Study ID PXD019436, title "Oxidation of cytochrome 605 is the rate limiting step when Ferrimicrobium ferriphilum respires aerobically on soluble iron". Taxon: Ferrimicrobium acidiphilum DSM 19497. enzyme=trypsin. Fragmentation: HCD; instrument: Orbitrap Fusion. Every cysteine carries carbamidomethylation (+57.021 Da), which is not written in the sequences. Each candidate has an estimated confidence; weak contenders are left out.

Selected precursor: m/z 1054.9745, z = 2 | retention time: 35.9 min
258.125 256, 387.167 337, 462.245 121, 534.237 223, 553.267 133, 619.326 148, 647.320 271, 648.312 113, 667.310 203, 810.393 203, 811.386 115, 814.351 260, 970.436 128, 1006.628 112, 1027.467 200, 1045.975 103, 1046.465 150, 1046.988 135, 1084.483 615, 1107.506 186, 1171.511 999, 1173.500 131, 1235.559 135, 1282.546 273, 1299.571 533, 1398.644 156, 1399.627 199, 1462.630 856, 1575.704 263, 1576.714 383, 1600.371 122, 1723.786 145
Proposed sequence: WAEFLYQSGGGVM(ox)NSTMSK
Estimated confidence: 0.98
Also possible: none in contention
Mods: oxidation on M13; Precursor error: +0.1 ppm; Bond coverage: 12 of 18
Labelled peaks:
1171.511  y12
1462.630  y14
1084.483  y11
1299.571  y13
1576.714  y15 13C
387.167  b3
1282.546  y13-NH3
647.320  b5
1575.704  y15
814.351  y7
258.125  b2
534.237  b4
667.310  y6
810.393  b6
1027.467  y10
1398.644  y14-CH4SO
1046.465  p-NH3++
619.326  a5
553.267  y5
970.436  y9
1045.975  p-H2O++